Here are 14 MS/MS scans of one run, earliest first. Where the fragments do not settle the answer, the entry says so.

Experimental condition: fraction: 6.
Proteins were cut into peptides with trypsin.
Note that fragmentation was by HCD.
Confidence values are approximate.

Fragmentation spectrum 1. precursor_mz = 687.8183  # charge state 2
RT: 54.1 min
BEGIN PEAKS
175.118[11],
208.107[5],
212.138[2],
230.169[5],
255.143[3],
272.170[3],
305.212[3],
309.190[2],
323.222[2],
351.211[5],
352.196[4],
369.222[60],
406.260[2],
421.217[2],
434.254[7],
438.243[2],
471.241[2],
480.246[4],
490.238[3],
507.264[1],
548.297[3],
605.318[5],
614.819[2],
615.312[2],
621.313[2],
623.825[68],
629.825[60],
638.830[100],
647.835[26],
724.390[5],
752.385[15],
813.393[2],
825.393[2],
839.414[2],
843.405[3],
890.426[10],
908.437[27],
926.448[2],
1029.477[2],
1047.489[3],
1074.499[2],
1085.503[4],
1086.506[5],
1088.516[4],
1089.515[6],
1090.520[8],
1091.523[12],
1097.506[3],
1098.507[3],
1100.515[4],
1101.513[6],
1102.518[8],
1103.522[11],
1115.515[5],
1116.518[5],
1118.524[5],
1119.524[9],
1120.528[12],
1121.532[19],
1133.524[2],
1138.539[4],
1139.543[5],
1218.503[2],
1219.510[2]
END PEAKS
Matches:
  (+304.21)-ENGFSS(+79.97)PPR (high, 99%)
Peak labels: 638.830 prec-H3PO4++ | 369.222 y(3) | 908.437 b(6)-H3PO4 | 752.385 b(4) | 175.118 y(1) | 434.254 b(1) | 724.390 a(4) | 351.211 y(3)-H2O | 605.318 b(3) | 352.196 y(3)-NH3 | 843.405 y(8)-H3PO4 | 548.297 b(2) | 305.212 whole tag | 255.143 y(2)-NH3 | 272.170 y(2) | 406.260 a(1) | 839.414 b(5) | 438.243 y(4)-H3PO4

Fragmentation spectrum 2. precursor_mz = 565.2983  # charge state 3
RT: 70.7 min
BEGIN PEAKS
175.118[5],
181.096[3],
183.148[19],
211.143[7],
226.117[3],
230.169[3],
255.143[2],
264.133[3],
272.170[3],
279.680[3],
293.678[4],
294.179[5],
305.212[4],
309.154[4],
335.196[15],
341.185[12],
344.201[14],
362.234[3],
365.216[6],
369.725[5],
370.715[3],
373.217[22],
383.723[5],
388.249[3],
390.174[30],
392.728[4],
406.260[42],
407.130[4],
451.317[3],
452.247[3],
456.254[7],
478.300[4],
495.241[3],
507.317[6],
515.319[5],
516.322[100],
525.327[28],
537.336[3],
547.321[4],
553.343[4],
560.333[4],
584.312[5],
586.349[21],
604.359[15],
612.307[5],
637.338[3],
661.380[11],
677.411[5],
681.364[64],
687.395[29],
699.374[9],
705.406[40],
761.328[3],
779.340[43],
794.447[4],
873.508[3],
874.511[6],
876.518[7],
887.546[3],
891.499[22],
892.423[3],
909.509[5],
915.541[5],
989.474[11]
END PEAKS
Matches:
  (+304.21)-TPTTPLPQT(+79.97)PTR (fairly high, 95%)
Peak labels: 681.364 y(6)-H3PO4 | 779.340 y(6) | 406.260 b(1) | 705.406 b(4) | 390.174 y(6)++ | 687.395 b(4)-H2O | 891.499 y(8)-H3PO4 | 373.217 y(3) | 586.349 b(3)-H2O | 183.148 internal-PL-CO | 604.359 b(3) | 341.185 y(6)-H3PO4++ | 989.474 y(8) | 456.254 y(4)-H3PO4 | 211.143 internal-PL | 677.411 a(4) | 175.118 y(1) | 584.312 y(5)-H3PO4 | 915.541 b(6) | 794.447 y(7)-H3PO4 | 305.212 whole tag | 407.130 internal-PQT(+79.97) | 226.117 internal-PQ | 495.241 y(8)++ | 887.546 a(6) | 892.423 y(7) | 761.328 y(6)-H2O

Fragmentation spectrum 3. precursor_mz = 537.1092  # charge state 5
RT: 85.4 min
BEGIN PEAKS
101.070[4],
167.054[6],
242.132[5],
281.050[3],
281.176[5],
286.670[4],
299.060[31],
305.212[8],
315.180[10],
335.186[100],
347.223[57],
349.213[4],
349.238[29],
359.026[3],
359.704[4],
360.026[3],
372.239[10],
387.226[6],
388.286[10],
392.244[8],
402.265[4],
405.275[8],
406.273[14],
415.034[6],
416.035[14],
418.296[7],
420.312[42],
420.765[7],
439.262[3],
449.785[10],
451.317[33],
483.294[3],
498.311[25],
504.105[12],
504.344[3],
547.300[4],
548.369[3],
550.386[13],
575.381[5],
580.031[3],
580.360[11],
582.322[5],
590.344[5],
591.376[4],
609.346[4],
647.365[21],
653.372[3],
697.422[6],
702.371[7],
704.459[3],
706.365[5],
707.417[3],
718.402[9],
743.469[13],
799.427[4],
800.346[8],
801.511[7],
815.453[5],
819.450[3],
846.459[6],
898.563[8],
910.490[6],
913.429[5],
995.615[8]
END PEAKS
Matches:
  (+304.21)-SPTGAQPAAAK(+304.21)PPPLS(+79.97)AK(+304.21) (fairly high, 90%)
Peak labels: 451.317 y(1) | 498.311 y(7)-H3PO4++ | 647.365 b(4) | 743.469 internal-PAAAK(+304.21) | 449.785 y(6)-H3PO4++ | 718.402 b(5) | 392.244 b(1) | 898.563 y(6)-H3PO4 | 995.615 y(7)-H3PO4 | 305.212 whole tag | 801.511 y(5)-H3PO4 | 846.459 b(6) | 590.344 b(3) | 575.381 internal-AAK(+304.21) | 591.376 y(3)-H3PO4 | 547.300 y(7)++ | 101.070 imm. Q | 704.459 y(4)-H3PO4 | 504.344 y(2)-H2O

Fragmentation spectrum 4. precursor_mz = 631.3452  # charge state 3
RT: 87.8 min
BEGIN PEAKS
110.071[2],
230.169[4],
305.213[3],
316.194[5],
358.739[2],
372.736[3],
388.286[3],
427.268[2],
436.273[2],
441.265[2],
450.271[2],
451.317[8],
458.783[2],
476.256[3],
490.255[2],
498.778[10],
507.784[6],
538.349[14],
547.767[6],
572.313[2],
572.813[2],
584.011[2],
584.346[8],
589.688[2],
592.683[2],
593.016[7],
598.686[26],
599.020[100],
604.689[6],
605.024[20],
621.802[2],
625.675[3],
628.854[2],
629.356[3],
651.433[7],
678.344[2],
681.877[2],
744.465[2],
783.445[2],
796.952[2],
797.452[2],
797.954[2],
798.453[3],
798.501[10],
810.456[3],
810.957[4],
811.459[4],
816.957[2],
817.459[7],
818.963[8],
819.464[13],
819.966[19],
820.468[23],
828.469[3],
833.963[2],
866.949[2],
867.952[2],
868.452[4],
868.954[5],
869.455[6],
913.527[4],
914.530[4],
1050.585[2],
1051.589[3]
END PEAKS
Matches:
  (+304.21)-RTS(+79.97)IHDFLSK(+304.21) (medium, 65%)
  (+304.21)-RT(+79.97)SIHDFLSK(+304.21) (very low, 35%)
These differ only in where the modification sits.
Peak labels (best match): 598.686 prec-H3PO4+++ | 538.349 y(2) | 498.778 b(6)-H3PO4++ | 798.501 y(4) | 451.317 y(1) | 651.433 y(3) | 547.767 b(6)++ | 316.194 b(3)-H3PO4++ | 914.530 y(5) iso1 | 913.527 y(5) | 372.736 b(4)-H3PO4++ | 305.213 whole tag | 625.675 prec-NH3+++ | 629.356 b(8)-H3PO4++ iso1 | 110.071 imm. H | 572.813 b(7)-H3PO4++ iso1 | 572.313 b(7)-H3PO4++ | 628.854 b(8)-H3PO4++ | 744.465 b(4)-H3PO4 | 490.255 b(5)++ | 1050.585 y(6) | 441.265 b(5)-H3PO4++

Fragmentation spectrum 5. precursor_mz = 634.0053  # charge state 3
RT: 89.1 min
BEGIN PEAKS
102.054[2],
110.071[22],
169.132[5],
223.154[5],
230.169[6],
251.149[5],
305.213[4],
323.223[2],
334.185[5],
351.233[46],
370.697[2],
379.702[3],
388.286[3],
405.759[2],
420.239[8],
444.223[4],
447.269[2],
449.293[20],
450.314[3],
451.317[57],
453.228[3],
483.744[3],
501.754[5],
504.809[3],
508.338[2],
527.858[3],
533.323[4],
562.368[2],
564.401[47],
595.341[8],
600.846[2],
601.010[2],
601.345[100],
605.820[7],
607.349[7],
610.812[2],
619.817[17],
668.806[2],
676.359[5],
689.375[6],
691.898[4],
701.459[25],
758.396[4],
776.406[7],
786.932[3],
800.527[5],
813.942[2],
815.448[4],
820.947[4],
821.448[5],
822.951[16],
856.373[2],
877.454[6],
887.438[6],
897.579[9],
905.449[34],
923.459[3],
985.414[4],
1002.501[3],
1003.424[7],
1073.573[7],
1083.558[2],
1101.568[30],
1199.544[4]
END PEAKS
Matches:
  (+304.21)-DLS(+79.97)SSEPVHIK(+304.21) (fairly high, 90%)
  (+304.21)-DLSS(+79.97)SEPVHIK(+304.21) (very low, 5%)
These differ only in where the modification sits.
Peak labels (best match): 601.345 prec-H3PO4+++ | 451.317 y(1) | 564.401 y(2) | 351.233 y(3)++ | 905.449 b(6)-H3PO4 | 1101.568 b(8)-H3PO4 | 701.459 y(3) | 110.071 imm. H | 449.293 y(5)++ | 619.817 b(9)-H3PO4++ | 897.579 y(5) | 420.239 b(1) | 1003.424 b(6) | 776.406 b(5)-H3PO4 | 689.375 b(4)-H3PO4 | 251.149 internal-HI | 223.154 internal-HI-CO | 334.185 internal-PVH | 676.359 b(10)-H3PO4++ | 800.527 y(4) | 691.898 y(10)-H3PO4++ | 985.414 b(6)-H2O | 305.213 whole tag | 533.323 b(2) | 1199.544 b(8) | 1002.501 b(7)-H3PO4 | 504.809 y(6)-H2O++ | 668.806 b(9)++ | 600.846 y(8)++ | 102.054 imm. E | 856.373 b(5)-H2O | 447.269 internal-PVHI

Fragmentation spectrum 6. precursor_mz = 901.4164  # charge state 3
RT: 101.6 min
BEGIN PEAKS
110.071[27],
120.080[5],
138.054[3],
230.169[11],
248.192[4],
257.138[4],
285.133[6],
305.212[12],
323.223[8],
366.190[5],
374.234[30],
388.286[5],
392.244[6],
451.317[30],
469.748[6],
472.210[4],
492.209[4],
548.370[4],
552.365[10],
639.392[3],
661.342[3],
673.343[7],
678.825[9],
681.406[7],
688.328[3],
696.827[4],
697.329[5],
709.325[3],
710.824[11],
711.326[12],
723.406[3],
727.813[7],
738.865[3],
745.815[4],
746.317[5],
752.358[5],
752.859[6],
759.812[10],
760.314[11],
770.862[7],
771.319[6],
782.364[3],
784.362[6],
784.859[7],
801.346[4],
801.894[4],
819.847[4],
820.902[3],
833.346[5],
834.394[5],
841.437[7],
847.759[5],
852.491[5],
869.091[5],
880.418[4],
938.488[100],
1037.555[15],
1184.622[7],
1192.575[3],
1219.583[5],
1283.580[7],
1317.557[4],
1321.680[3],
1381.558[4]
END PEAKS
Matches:
  (+304.21)-S(+79.97)PSDM(+15.99)ATSGFHFVPC(+57.02)ETK(+304.21) (fairly high, 90%)
  (+304.21)-SPS(+79.97)DM(+15.99)ATSGFHFVPC(+57.02)ETK(+304.21) (very low, 10%)
These differ only in where the modification sits.
Peak labels (best match): 938.488 y(5) | 451.317 y(1) | 110.071 imm. H | 1037.555 y(6) | 711.326 b(11)-H3PO4++ iso1 | 305.212 whole tag | 710.824 b(11)-H3PO4++ | 760.314 b(11)++ iso1 | 759.812 b(11)++ | 552.365 y(2) | 681.406 y(3) | 784.859 b(12)-H3PO4++ iso1 | 841.437 y(4) | 673.343 b(4)-H3PO4 | 1283.580 b(10)-H3PO4 | 1184.622 y(7) | 771.319 b(4) | 285.133 internal-FH | 469.748 y(5)++ | 784.362 b(12)-H3PO4++ | 120.080 imm. F | 833.346 b(12)++ | 1381.558 b(10) | 257.138 internal-FH-CO | 1317.557 b(10)-CH4SO | 472.210 b(1) | 1321.680 y(8) | 661.342 y(8)++

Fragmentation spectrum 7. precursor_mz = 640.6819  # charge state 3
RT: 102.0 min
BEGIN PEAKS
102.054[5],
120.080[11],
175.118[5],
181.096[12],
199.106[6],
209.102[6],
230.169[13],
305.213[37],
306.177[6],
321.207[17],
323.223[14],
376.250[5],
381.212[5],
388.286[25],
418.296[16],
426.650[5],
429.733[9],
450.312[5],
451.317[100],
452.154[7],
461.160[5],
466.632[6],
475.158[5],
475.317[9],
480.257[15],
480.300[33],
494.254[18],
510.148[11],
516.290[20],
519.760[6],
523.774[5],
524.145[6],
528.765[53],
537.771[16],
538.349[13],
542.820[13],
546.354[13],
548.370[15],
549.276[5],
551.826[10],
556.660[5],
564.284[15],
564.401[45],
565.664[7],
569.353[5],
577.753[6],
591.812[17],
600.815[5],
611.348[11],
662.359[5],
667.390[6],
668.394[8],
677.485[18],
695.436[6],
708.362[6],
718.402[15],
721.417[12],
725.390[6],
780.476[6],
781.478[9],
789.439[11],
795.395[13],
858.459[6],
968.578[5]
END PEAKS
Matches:
  (+304.21)-AVAGDAS(+79.97)ESALLK(+304.21) (fairly high, 95%)
Peak labels: 451.317 y(1) | 564.401 y(2) | 305.213 whole tag | 677.485 y(3) | 718.402 b(5) | 546.354 b(3) | 789.439 b(6) | 475.317 b(2) | 858.459 b(7)-H3PO4 | 102.054 imm. E | 376.250 b(1)

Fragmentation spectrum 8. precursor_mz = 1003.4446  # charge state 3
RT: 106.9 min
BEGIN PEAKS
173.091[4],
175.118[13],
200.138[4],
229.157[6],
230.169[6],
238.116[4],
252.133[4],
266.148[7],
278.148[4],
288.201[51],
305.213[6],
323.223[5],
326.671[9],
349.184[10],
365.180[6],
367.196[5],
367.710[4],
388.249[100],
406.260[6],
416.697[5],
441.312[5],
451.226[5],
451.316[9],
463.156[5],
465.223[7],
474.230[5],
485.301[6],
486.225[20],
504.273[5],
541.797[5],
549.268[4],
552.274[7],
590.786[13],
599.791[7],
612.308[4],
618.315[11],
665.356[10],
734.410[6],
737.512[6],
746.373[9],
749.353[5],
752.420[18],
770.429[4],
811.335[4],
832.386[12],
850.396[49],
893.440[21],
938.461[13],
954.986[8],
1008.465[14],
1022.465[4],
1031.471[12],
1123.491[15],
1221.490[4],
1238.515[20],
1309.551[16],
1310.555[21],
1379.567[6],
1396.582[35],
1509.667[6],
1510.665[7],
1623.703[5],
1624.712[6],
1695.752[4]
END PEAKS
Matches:
  (+304.21)-T(+79.97)PPS(+79.97)TPPATANLSADDDFQNTDLR (low, 55%)
  (+304.21)-T(+79.97)PPST(+79.97)PPATANLSADDDFQNTDLR (very low, 35%)
  (+304.21)-T(+79.97)PPSTPPAT(+79.97)ANLSADDDFQNTDLR (very low, 10%)
These differ only in where the modification sits.
Peak labels (best match): 288.201 y(2) | 850.396 b(5)-H3PO4 | 1396.582 y(12) | 893.440 y(7) | 1310.555 y(11) iso1 | 486.225 b(1) | 1238.515 y(10) | 1309.551 y(11) | 1123.491 y(9) | 1008.465 y(8) | 175.118 y(1) | 618.315 y(5) | 746.373 y(6) | 1510.665 y(13) iso1 | 266.148 internal-PPA | 552.274 internal-PPATAN | 485.301 b(2)-H3PO4 | 1624.712 y(14) iso1 | 365.180 y(6)-NH3++ | 1379.567 y(12)-NH3 | 1509.667 y(13) | 305.213 whole tag | 1623.703 y(14) | 367.196 internal-TPPA | 463.156 internal-PPS(+79.97)T | 749.353 b(4)-H3PO4 | 504.273 y(4) | 1022.465 y(19)-NH3++ | 1221.490 y(10)-NH3 | 173.091 internal-AT

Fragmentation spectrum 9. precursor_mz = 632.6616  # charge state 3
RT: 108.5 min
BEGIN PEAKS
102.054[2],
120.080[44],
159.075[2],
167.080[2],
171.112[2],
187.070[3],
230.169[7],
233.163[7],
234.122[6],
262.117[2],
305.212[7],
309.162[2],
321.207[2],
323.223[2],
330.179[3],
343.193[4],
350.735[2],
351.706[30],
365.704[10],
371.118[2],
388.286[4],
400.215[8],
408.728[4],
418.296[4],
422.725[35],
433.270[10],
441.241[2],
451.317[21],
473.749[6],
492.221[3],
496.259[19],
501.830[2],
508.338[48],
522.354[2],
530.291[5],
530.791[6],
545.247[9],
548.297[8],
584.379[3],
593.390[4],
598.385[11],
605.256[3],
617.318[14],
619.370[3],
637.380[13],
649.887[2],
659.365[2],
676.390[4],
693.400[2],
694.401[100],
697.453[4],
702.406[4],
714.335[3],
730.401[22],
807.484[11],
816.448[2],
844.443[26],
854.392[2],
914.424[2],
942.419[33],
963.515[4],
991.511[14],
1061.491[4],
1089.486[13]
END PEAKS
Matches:
  (+304.21)-QDS(+79.97)LNFIGEGK(+304.21) (high, 99%)
Peak labels: 694.401 y(4) | 508.338 y(2) | 120.080 imm. F | 942.419 b(5) | 844.443 b(5)-H3PO4 | 730.401 b(4)-H3PO4 | 451.317 y(1) | 991.511 b(6)-H3PO4 | 617.318 b(3)-H3PO4 | 637.380 y(3) | 1089.486 b(6) | 807.484 y(5) | 433.270 b(1) | 548.297 b(2) | 305.212 whole tag | 234.122 internal-NF-CO | 530.291 b(2)-H2O | 1061.491 a(6) | 676.390 y(4)-H2O | 619.370 y(3)-H2O | 187.070 internal-GE | 102.054 imm. E | 914.424 a(5) | 171.112 internal-IG | 159.075 internal-GE-CO | 262.117 internal-NF

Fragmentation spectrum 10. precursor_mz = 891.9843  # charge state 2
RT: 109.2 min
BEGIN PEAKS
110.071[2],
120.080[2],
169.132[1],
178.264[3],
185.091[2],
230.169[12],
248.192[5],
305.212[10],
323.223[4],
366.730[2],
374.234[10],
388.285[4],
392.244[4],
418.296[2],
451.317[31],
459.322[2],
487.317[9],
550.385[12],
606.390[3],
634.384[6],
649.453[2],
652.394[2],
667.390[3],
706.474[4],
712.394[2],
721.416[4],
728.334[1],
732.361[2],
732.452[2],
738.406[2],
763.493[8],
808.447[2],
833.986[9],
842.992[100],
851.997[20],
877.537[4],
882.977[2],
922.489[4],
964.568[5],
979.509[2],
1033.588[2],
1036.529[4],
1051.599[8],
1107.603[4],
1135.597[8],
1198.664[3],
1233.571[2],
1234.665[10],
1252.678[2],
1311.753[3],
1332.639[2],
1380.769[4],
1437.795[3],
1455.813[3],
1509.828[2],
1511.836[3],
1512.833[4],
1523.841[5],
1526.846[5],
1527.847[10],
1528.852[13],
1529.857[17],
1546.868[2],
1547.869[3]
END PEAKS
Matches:
  (+304.21)-S(+79.97)LFSSNGGVVK(+304.21) (high, 98%)
Peak labels: 842.992 prec-H3PO4++ | 451.317 y(1) | 550.385 y(2) | 1234.665 b(10)-H3PO4 | 305.212 whole tag | 487.317 b(2)-H3PO4 | 1051.599 y(8) | 1135.597 b(9)-H3PO4 | 763.493 y(5) | 634.384 b(3)-H3PO4 | 964.568 y(7) | 877.537 y(6) | 1036.529 b(8)-H3PO4 | 721.416 b(4)-H3PO4 | 922.489 b(6)-H3PO4 | 706.474 y(4) | 1198.664 y(9) | 1311.753 y(10) | 732.361 b(3) | 1033.588 y(8)-H2O | 979.509 b(7)-H3PO4 | 882.977 prec-H2O++ | 649.453 y(3) | 120.080 imm. F | 808.447 b(5)-H3PO4 | 1332.639 b(10) | 1233.571 b(9)

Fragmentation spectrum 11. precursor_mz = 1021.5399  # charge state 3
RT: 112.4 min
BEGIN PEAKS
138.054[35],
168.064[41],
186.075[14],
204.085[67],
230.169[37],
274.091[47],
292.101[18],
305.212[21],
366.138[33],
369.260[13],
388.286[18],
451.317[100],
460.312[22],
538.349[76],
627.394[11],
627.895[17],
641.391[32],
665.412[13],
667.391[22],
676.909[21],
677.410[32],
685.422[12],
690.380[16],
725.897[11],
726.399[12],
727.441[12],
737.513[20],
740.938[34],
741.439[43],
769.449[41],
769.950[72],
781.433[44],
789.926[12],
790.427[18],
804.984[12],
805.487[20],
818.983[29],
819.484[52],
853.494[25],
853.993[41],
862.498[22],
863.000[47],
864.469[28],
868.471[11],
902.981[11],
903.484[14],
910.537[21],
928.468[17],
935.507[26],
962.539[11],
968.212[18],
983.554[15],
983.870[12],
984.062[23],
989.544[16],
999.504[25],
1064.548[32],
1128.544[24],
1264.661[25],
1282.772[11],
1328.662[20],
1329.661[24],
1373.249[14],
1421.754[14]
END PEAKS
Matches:
  (+304.21)-K(+304.21)LS(+79.97)ASGFAQGVSIEAM(+15.99)NESK(+304.21) (fairly high, 90%)
  (+304.21)-K(+304.21)LSAS(+79.97)GFAQGVSIEAM(+15.99)NESK(+304.21) (very low, 10%)
These differ only in where the modification sits.
Peak labels (best match): 451.317 y(1) | 538.349 y(2) | 769.950 b(10)-H3PO4++ iso1 | 819.484 b(11)-H3PO4++ iso1 | 781.433 y(4) | 741.439 b(9)-H3PO4++ iso1 | 769.449 b(10)-H3PO4++ | 740.938 b(9)-H3PO4++ | 1064.548 y(7)-CH4SO | 677.410 b(8)-H3PO4++ iso1 | 641.391 b(7)-H3PO4++ | 818.983 b(11)-H3PO4++ | 864.469 y(5)-CH4SO | 935.507 y(6)-CH4SO | 1264.661 y(9)-CH4SO | 999.504 y(6) | 1128.544 y(7) | 1329.661 y(9) iso1 | 984.062 b(14)-H3PO4++ iso1 | 460.312 b(3)-H3PO4++ | 862.498 b(12)-H3PO4++ | 667.391 y(3) | 305.212 whole tag | 676.909 b(8)-H3PO4++ | 737.513 b(1) | 1328.662 y(9) | 790.427 b(9)++ iso1 | 928.468 y(5) | 690.380 b(7)++ | 983.554 b(14)-H3PO4++ | 903.484 b(12)-NH3++ iso1 | 369.260 b(1)++ | 726.399 b(8)++ iso1 | 789.926 b(9)++ | 902.981 b(12)-NH3++ | 725.897 b(8)++

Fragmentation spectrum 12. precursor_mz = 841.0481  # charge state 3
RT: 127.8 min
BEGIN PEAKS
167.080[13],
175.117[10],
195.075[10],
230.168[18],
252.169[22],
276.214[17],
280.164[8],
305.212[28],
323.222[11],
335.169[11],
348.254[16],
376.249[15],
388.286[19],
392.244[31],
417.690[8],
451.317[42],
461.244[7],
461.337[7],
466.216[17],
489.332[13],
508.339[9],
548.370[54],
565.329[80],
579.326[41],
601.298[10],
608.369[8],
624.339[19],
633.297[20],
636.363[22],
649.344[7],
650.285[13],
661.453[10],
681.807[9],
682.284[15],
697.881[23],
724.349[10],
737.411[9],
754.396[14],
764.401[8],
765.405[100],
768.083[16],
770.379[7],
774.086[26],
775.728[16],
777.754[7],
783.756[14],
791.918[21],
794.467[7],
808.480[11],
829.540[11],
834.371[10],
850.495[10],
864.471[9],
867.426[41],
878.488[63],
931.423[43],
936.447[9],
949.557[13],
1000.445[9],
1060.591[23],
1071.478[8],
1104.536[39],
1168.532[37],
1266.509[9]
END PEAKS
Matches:
  (+304.21)-SPFEIIS(+79.97)PPAS(+79.97)PPEM(+15.99)TGQR (high, 98%)
Peak labels: 765.405 b(4) | 878.488 b(5) | 931.423 y(8) | 867.426 y(8)-CH4SO | 1168.532 y(11)-H3PO4 | 392.244 b(1) | 305.212 whole tag | 1060.591 b(7)-H3PO4 | 636.363 b(3) | 633.297 y(12)-H3PO4++ | 466.216 y(8)++ | 682.284 y(12)++ | 650.285 y(12)-CH4SO++ | 175.117 y(1) | 850.495 a(5) | 834.371 y(7) | 737.411 a(4) | 1000.445 y(9)-H3PO4 | 1266.509 y(11) | 1071.478 y(10)-H3PO4 | 417.690 y(7)++ | 608.369 a(3) | 770.379 y(7)-CH4SO | 461.244 y(4)

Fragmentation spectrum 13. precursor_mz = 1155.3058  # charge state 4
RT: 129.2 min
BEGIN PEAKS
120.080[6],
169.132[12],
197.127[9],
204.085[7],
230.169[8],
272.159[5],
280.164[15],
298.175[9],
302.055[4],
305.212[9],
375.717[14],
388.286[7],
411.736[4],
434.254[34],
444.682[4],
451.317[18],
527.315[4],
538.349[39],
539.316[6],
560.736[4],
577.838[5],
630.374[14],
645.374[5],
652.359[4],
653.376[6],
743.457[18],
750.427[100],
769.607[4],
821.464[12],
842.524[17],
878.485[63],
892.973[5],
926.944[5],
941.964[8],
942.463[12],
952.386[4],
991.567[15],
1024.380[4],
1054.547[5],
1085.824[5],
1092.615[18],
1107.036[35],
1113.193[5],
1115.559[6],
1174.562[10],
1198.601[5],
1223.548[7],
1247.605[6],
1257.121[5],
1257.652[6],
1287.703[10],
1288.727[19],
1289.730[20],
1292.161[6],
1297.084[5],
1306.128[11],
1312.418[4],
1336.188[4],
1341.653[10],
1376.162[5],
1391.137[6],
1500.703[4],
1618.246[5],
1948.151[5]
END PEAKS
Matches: not identified

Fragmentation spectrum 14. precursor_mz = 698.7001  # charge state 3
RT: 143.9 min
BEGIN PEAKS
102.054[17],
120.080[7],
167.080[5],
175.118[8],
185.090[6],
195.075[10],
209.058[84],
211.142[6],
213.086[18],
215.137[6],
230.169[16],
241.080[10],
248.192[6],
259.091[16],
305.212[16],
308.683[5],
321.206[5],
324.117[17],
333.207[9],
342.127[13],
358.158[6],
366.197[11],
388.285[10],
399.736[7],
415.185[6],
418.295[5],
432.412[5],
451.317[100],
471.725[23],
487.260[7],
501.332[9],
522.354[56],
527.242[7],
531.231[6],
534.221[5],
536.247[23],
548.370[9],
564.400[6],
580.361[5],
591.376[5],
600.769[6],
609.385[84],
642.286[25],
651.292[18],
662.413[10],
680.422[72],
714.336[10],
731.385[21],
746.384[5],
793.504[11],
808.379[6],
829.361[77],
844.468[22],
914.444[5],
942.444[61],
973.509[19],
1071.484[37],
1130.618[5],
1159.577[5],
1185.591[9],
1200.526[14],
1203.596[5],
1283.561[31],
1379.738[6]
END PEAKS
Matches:
  (+304.21)-T(+79.97)IDDLEETLASAK(+304.21) (high, 98%)
Peak labels: 451.317 y(1) | 609.385 y(3) | 829.361 b(4) | 680.422 y(4) | 942.444 b(5) | 522.354 y(2) | 1071.484 b(6) | 1283.561 b(8)-H2O | 844.468 b(5)-H3PO4 | 731.385 b(4)-H3PO4 | 973.509 b(6)-H3PO4 | 102.054 imm. E | 305.212 whole tag | 259.091 internal-EE | 1200.526 b(7) | 793.504 y(5) | 241.080 internal-EE-H2O | 714.336 b(3) | 662.413 y(4)-H2O | 501.332 b(2)-H3PO4 | 358.158 internal-DLE | 215.137 internal-TL | 914.444 a(5) | 1203.596 b(8)-H3PO4 | 591.376 y(3)-H2O